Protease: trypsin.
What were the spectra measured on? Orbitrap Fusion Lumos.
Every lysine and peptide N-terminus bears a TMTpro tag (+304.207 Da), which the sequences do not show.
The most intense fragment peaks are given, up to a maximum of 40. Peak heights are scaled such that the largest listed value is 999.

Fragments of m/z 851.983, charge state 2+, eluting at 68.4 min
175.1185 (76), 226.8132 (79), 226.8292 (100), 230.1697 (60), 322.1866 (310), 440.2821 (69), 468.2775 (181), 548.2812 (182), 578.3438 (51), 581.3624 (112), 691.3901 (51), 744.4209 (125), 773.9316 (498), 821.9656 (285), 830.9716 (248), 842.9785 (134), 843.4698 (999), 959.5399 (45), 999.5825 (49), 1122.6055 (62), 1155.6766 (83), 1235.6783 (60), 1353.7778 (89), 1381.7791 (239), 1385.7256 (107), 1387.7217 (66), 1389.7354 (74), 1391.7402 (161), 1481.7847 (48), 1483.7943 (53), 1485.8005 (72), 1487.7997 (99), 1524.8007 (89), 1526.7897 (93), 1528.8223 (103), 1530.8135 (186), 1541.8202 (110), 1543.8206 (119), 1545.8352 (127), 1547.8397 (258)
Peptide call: YLYVGVRPEFR (0.99)
Modifications: only the fixed ones | Theoretical neutral mass: 1701.9527 Da | Explained intensity: 51% | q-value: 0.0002
Labelled peaks:
prec-17^2 843.4698
y2 322.1866
b9 1381.7791
y4 548.2812
b1 468.2775
prec-18^2 842.9785
b3 744.4209
b2 581.3624
b10 1528.8223
a9 1353.7778
b7 1155.6766
y1 175.1185
a1 440.2821
y9 1122.6055
y10 1235.6783
b9^2 691.3901
b7^2 578.3438
b6 999.5825
y8 959.5399